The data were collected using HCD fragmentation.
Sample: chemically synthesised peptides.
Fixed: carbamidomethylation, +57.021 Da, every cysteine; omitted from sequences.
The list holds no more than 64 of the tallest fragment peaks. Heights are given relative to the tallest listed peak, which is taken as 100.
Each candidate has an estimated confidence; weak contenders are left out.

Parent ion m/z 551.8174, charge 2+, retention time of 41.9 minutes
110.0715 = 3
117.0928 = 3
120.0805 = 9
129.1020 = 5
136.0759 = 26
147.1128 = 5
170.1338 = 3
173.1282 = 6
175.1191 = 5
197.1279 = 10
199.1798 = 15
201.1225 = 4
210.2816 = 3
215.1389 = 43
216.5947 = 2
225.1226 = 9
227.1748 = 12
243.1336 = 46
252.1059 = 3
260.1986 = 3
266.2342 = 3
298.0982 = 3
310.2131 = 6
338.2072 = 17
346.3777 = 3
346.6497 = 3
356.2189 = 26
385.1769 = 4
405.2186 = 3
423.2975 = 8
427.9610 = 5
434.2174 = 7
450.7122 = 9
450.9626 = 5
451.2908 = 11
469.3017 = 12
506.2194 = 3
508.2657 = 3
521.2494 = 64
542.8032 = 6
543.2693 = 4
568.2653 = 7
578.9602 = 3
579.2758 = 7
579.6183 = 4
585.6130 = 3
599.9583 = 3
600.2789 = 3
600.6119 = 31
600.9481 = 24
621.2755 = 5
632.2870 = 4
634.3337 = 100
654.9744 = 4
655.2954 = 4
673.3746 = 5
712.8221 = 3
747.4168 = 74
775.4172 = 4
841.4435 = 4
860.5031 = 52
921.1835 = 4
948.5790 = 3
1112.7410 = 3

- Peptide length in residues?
  It contains 9 residues.

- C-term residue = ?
  Arginine, R.

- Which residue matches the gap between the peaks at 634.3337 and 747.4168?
  For a gap of 113.0831, the match is leucine or isoleucine (L/I), with residue mass 113.0841.

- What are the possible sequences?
  EIIILSCVR
Probability correct: 99%
Alternative assignments: nothing close

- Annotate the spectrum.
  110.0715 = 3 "?"
117.0928 = 3 "?"
120.0805 = 9 "?"
129.1020 = 5 "?"
136.0759 = 26 "?"
147.1128 = 5 "?"
170.1338 = 3 "?"
173.1282 = 6 "internal-LS-CO"
175.1191 = 5 "y1"
197.1279 = 10 "?"
199.1798 = 15 "internal-II-CO"
201.1225 = 4 "internal-LS"
210.2816 = 3 "?"
215.1389 = 43 "a2"
216.5947 = 2 "?"
225.1226 = 9 "b2-H2O"
227.1748 = 12 "internal-II"
243.1336 = 46 "b2"
252.1059 = 3 "?"
260.1986 = 3 "?"
266.2342 = 3 "?"
298.0982 = 3 "?"
310.2131 = 6 "?"
338.2072 = 17 "b3-H2O"
346.3777 = 3 "?"
346.6497 = 3 "?"
356.2189 = 26 "b3"
385.1769 = 4 "?"
405.2186 = 3 "?"
423.2975 = 8 "?"
427.9610 = 5 "?"
434.2174 = 7 "y3"
450.7122 = 9 "?"
450.9626 = 5 "?"
451.2908 = 11 "b4-H2O"
469.3017 = 12 "b4"
506.2194 = 3 "?"
508.2657 = 3 "?"
521.2494 = 64 "y4"
542.8032 = 6 "?"
543.2693 = 4 "?"
568.2653 = 7 "?"
578.9602 = 3 "?"
579.2758 = 7 "?"
579.6183 = 4 "?"
585.6130 = 3 "?"
599.9583 = 3 "?"
600.2789 = 3 "?"
600.6119 = 31 "?"
600.9481 = 24 "?"
621.2755 = 5 "?"
632.2870 = 4 "?"
634.3337 = 100 "y5"
654.9744 = 4 "?"
655.2954 = 4 "?"
673.3746 = 5 "?"
712.8221 = 3 "?"
747.4168 = 74 "y6"
775.4172 = 4 "?"
841.4435 = 4 "?"
860.5031 = 52 "y7"
921.1835 = 4 "?"
948.5790 = 3 "?"
1112.7410 = 3 "?"

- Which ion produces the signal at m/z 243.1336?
  Identity of m/z 243.1336: b2 - the first 2 residues (EI), charge 1+.

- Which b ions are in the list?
  b2, b3 and b4.

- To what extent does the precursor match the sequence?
  Error in ppm: -1.2 (calculated m/z 551.8181).

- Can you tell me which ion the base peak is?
  m/z 634.3337 = y5; the last 5 residues (LSCVR), charge 1+.